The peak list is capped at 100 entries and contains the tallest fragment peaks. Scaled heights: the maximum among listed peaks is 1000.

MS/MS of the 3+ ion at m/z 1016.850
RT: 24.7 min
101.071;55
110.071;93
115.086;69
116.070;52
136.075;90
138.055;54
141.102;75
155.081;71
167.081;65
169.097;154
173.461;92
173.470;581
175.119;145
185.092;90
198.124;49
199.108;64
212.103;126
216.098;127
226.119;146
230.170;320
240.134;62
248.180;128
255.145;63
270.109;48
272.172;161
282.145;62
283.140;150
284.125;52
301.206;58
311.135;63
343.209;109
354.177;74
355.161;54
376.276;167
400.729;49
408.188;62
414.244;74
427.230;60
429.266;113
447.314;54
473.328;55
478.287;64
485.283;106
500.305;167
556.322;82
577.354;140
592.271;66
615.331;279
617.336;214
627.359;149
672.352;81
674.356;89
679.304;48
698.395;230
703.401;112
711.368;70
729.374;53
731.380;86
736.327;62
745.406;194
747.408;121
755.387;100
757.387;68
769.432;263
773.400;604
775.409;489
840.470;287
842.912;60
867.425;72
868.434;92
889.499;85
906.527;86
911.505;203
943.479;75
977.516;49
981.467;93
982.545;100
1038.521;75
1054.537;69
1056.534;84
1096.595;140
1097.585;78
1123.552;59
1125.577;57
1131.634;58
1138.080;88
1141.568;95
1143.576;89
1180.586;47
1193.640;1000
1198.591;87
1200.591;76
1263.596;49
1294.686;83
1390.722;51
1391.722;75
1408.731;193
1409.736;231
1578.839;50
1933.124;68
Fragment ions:
  1193.640 y_14
  773.400 b_7
  230.170 intact tag
  840.470 y_10
  615.331 b_5
  769.432 y_9
  1409.736 y_16+i
  698.395 y_8
  911.505 y_11
  745.406 a_7
  1408.731 y_16
  500.305 b_4
  272.172 y_2
  169.097 internal-AP
  283.140 internal-PNA
  627.359 y_7
  175.119 y_1
  1096.595 y_13
  216.098 internal-NT
  212.103 internal-PN
  429.266 b_3
  343.209 y_3
  485.283 y_5
  982.545 y_12
  755.387 b_7-H2O
  1141.568 b_11
  868.434 y_20-NH3²⁺
  185.092 internal-PS
  1138.080 y_26²⁺
  1198.591 b_12
  1294.686 y_15
  556.322 y_6
  672.352 b_6
  141.102 internal-AP-CO
  1391.722 y_16-H2O+i
  414.244 y_4
  354.177 internal-PNAA
  155.081 internal-GP
  1054.537 b_10
  167.081 internal-PS-H2O
  199.108 internal-TP
  255.145 y_2-NH3
  240.134 internal-AAP
  282.145 internal-PPS
  1123.552 b_11-H2O
  301.206 b_1
  1390.722 y_16-H2O
  1578.839 y_18
  1180.586 b_12-H2O
Proposed peptides:
1) [TMT6plex]-AGAAN[Deamidated]GTPPSSGPSSGINTPNAAAAAAAAAAPR with an M+1 precursor 0.90
Modifications: a TMT 6/10/11-plex tag on the N-terminus and deamidation on N5; Molecular formula: C124[13C]4H208N39[15N]O46; Calculated mass: 3046.5271 Da; Matched intensity: 60%; Bonds covered: 26 of 32; Source protein: Putative SCP160 protein (CTHT_0044100, G0S906); Measured neutral mass: 3047.528 Da (M+1 peak)

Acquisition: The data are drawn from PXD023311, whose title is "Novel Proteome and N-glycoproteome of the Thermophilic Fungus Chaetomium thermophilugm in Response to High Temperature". Sample organism: Thermochaetoides thermophila. Conditions of this sample: strain: CGMCC 3.17990; material: mycelium; medium: CCM medium; time: 3 days growth; temperature: 30, 50 and 55 °C mixed in one TMT set; fraction: 3. Protease for the digest: trypsin. Fragmentation: HCD; instrument: Q Exactive Plus.